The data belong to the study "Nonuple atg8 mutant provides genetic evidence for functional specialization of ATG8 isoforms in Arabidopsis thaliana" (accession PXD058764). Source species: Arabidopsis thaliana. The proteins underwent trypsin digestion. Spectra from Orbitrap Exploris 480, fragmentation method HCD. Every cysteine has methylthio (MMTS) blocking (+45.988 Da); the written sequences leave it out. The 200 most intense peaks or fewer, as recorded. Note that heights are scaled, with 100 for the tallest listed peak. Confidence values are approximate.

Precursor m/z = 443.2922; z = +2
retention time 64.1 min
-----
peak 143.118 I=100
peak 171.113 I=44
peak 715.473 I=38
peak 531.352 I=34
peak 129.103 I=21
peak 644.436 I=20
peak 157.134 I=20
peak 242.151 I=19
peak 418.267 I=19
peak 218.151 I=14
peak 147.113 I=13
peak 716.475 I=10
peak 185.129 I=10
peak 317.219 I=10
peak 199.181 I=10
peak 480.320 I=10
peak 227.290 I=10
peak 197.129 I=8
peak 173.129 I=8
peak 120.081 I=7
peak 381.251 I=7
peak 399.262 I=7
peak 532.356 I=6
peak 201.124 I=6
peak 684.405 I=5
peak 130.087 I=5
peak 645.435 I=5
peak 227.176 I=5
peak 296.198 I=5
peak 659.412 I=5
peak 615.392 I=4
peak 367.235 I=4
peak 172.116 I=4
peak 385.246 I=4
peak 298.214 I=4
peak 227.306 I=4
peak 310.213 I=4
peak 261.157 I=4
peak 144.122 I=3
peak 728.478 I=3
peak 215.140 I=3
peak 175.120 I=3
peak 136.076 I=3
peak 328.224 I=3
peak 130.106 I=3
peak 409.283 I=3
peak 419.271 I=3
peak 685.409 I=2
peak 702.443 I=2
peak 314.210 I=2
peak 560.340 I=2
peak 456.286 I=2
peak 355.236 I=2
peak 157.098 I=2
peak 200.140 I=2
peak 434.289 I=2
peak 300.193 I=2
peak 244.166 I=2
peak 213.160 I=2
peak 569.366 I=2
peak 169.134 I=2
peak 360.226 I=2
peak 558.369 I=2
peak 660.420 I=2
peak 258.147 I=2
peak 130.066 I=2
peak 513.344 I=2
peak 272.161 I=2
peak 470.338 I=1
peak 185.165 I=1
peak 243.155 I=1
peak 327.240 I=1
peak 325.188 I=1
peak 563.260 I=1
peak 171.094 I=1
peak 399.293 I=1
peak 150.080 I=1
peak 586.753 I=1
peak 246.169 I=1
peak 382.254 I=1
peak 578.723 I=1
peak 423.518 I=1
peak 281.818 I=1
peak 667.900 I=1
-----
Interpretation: GLAIITVAK
Probability correct: 99%
Molecular formula: C41H76N10O11
Monoisotopic mass: 884.5695 Da
Error: +0.4 ppm
Intensity explained: 79%
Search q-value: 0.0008
Neutral mass: 884.570 Da
Order taken from the database: G1-L2
Fragment assignments:
m/z 143.118: a2
m/z 171.113: b2
m/z 715.473: y7
m/z 531.352: y5
m/z 129.103: y1-H2O
m/z 644.436: y6
m/z 157.134: int LA-CO
m/z 242.151: b3
m/z 418.267: y4
m/z 218.151: y2
m/z 147.113: y1
m/z 716.475: y7 13C
m/z 185.129: int LA
m/z 317.219: y3
m/z 199.181: int II-CO
m/z 197.129: int IT-H2O
m/z 399.262: int AIIT
m/z 532.356: y5 13C
m/z 201.124: y2-NH3
m/z 130.087: y1-NH3
m/z 645.435: y6 13C
m/z 227.176: int II
m/z 172.116: b2 13C
m/z 385.246: int ITVA
m/z 298.214: int LAI
m/z 310.213: int IIT-H2O
m/z 144.122: a2 13C
m/z 215.140: int IT
m/z 328.224: int IIT
m/z 130.106: y1-H2O 13C
m/z 419.271: y4 13C
m/z 314.210: y6-NH3^2
m/z 355.236: b4
m/z 200.140: y2-H2O
m/z 434.289: prec-H2O^2
m/z 300.193: y3-NH3
m/z 569.366: b6
m/z 513.344: y5-H2O
m/z 272.161: int TVA
m/z 243.155: b3 13C
m/z 327.240: a4